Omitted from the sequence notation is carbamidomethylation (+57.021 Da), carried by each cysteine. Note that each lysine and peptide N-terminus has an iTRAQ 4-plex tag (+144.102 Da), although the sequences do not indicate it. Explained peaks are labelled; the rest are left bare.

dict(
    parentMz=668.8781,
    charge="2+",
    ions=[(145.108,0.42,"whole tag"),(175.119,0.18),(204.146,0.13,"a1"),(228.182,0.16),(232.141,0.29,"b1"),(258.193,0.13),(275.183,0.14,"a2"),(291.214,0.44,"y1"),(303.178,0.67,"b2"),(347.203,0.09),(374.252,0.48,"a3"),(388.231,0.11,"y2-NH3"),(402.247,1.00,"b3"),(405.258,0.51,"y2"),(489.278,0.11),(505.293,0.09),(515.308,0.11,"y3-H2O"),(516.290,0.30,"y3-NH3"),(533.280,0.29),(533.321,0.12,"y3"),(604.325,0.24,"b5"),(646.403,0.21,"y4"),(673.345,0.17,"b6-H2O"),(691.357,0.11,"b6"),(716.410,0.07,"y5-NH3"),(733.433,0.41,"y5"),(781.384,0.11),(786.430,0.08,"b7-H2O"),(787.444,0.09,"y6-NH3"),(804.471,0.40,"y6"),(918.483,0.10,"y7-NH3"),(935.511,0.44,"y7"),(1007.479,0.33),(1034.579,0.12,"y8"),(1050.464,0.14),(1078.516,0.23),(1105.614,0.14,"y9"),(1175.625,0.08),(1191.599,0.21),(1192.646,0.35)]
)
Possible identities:
* SAVMASLQNK, 0.99
Modifications: only the fixed ones
Formula: C51[13C]6H101N15[15N]2O17S
Precursor mass error: -0.6 ppm
Intensity explained: 74%
Bonds covered: 9 of 9
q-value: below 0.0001
Protein match: Probable isocitrate dehydrogenase [NAD] gamma 2, mitochondrial (Q8BPC6)
Protein's organism: Mus musculus
Order not fixed by the main ion series: none

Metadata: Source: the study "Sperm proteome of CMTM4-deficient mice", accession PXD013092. Material from Mus musculus was analysed. Experimental condition: material: sperm; itraq mix: Cmtm4 knockout and wild type. For digestion, trypsin was used. Spectra were acquired on Q Exactive.